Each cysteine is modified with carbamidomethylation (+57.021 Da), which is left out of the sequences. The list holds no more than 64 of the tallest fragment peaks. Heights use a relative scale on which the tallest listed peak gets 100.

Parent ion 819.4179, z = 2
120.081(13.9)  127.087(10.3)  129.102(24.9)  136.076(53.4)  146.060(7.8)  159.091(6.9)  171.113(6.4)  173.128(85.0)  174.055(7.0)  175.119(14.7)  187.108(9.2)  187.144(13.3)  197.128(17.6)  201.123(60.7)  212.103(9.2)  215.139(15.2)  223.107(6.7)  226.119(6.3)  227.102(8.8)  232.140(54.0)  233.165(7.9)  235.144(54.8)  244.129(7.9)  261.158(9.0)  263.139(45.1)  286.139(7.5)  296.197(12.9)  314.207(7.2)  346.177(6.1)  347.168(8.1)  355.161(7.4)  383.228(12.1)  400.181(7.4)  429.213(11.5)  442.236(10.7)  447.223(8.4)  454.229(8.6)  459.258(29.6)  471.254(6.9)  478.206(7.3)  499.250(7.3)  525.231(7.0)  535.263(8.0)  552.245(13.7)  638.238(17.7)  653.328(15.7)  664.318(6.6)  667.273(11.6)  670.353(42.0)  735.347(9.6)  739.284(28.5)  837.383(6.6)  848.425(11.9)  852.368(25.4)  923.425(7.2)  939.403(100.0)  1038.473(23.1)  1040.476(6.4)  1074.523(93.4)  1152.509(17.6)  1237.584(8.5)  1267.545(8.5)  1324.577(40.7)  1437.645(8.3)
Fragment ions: 136.076 is imm. Y; 175.119 is y1; 187.144 is a2; 197.128 is b2-H2O; 215.139 is b2; 296.197 is b3-H2O; 314.207 is b3; 383.228 is b4-H2O; 447.223 is VSYP internal; 535.263 is y4; 664.318 is y5; 735.347 is y6; 848.425 is y7; 1074.523 is y9; 1237.584 is y10
First choice: LTVSYPEIAEMQTR
Reliability: 99%
Precursor error: +5.0 ppm
Bond coverage: 9 of 13
Neutral mass: 1636.821 Da
Residues the ladder does not order: L1-T2, P6-E7, M11-T13

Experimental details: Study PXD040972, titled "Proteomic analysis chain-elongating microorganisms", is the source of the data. Sample conditions: organism: Clostridium kluyveri-dominated enrichment culture; material: cell pellet; medium: mineral medium. Proteolysis: trypsin. The mass spectrometer used was Q Exactive, with HCD as the fragmentation method.